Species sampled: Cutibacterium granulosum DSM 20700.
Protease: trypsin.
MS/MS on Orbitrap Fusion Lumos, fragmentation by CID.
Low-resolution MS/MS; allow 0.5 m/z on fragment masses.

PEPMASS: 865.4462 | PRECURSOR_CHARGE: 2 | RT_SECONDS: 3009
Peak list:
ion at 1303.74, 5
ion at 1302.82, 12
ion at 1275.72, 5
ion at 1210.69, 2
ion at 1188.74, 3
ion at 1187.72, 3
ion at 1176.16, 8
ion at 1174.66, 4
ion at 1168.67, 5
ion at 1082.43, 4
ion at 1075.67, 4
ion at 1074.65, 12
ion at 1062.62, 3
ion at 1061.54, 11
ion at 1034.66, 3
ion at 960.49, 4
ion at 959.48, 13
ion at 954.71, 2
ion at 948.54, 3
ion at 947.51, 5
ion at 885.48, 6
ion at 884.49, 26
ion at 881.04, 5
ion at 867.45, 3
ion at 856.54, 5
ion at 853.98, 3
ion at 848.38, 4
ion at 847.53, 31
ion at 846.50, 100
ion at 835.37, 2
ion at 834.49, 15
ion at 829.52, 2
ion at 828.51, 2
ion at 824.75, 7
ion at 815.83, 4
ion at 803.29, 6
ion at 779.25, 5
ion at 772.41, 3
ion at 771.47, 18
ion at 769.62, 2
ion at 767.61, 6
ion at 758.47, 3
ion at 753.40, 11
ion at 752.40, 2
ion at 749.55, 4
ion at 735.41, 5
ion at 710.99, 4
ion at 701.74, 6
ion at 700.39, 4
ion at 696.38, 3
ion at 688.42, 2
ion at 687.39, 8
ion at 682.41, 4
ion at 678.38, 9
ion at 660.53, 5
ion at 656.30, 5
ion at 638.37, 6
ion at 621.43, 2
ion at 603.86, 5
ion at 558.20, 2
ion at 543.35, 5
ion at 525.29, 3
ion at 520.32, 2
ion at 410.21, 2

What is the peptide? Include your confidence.
ALGSVDLDIPAGTQSGTK (probable, 90%)

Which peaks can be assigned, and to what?
520.32: y5, 621.43: y6, 678.38: y7, 749.55: y8, 846.50: y9, 959.48: y10, 1074.65: y11, 1187.72: y12, 1302.82: y13, 543.35: b6, 771.47: b8, 884.49: b9, 1210.69: b13, 828.51: y9-H2O, 410.21: b5-H2O, 525.29: b6-H2O, 638.37: b7-H2O, 753.40: b8-H2O, 1034.66: b11-H2O, 772.41: b8 M+1, 847.53: y9 M+1, 885.48: b9 M+1, 960.49: y10 M+1, 1075.67: y11 M+1, 1303.74: y13 M+1

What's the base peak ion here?
m/z 846.50 is identified as y9, representing the last 9 residues (PAGTQSGTK), charge 1+.

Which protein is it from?
Chaperone protein DnaJ (dnaJ, U1F3L4), residues 299 to 316.

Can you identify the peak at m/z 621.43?
The ion observed at m/z 621.43 is y6. It represents the last 6 residues (TQSGTK), charge 1+.